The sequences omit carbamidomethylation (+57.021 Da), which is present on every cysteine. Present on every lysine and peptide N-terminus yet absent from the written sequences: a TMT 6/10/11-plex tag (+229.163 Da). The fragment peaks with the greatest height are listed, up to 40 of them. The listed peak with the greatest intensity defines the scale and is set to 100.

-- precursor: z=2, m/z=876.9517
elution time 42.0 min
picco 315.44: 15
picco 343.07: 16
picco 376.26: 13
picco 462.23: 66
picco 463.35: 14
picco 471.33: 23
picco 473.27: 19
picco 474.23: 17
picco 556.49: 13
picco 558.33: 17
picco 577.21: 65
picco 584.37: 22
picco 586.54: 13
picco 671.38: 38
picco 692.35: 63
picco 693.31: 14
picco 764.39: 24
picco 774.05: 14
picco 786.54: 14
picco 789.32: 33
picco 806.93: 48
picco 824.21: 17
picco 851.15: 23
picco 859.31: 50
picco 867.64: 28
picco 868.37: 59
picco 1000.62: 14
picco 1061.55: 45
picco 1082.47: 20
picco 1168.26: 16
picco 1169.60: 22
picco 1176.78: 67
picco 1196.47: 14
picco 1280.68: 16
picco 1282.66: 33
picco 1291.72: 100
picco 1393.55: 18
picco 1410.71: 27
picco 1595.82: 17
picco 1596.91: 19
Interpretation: LQLSFQDDDSISR - 0.99
PTMs: only the fixed ones
Elemental formula: C72[13C]4H122N19[15N]O27
Monoisotopic mass: 1751.8893 Da
Error: -0.2 ppm
Matched intensity: 64%
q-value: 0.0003
Source protein: Centrosomal protein of 192 kDa (CEP192, Q8TEP8)
Protein positions: 89-101
Order not fixed by the main ion series: F5-D7, S10-R13
Marked peaks: 1291.72 b9; 1176.78 b8; 462.23 y4; 577.21 y5; 692.35 y6; 868.37 precursor-H2O++; 1061.55 b7; 671.38 b4; 1282.66 y11; 1410.71 y12; 471.33 b2; 1169.60 y10; 584.37 b3; 1082.47 y9; 1393.55 y12-NH3; 343.07 b1; 315.44 a1; 463.35 y4 iso1; 693.31 y6 iso1; 556.49 a3

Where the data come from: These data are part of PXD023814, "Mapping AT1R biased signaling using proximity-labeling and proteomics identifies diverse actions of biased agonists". Origin (species): Homo sapiens. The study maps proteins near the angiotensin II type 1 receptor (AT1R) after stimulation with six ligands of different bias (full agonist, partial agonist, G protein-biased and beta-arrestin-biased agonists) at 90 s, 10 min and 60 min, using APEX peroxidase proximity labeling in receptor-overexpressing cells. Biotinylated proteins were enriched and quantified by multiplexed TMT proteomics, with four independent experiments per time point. Proteolysis was carried out with trypsin. The method of fragmentation was CID. Fragment masses are of low resolution, good to about 0.5 m/z.